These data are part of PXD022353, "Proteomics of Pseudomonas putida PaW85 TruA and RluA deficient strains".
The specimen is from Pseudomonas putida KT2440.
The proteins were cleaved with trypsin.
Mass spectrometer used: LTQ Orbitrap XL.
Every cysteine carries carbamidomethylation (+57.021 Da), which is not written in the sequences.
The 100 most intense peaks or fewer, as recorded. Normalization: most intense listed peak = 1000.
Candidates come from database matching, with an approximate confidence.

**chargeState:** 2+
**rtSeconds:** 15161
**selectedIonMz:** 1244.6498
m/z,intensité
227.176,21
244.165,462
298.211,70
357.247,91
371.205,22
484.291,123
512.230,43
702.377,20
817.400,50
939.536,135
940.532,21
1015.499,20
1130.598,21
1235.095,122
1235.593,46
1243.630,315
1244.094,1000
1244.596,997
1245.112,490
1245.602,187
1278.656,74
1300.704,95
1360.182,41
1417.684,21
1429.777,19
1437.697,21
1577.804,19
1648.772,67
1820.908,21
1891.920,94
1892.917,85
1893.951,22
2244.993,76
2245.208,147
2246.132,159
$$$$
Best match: ILAWLADEFEGLTLVDTNKDPK, probability 0.99
PTMs: none; Theoretical neutral mass: 2487.2897 Da; Mass error: -1.9 ppm; Explained intensity: 21%; Bonds covered: 10 of 21; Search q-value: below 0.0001; Protein match: Ribonuclease 3 (rnc, Q88MY5); Location: 135-156; Protein's organism: Pseudomonas putida; Precursor neutral mass: 2487.285 Da; Order not fixed by the main ion series: D7-E10, G11-L12, T13-V15, T17-D20, P21-K22
Peak identities: b2 (227.176), y2 (244.165), b3 (298.211), int(LAW) (371.205), b4 (484.291), y6 (702.377), y7 (817.400), y10 (1130.598), y12 (1300.704), y16 (1820.908), y17 (1891.920), y17 13C (1892.917)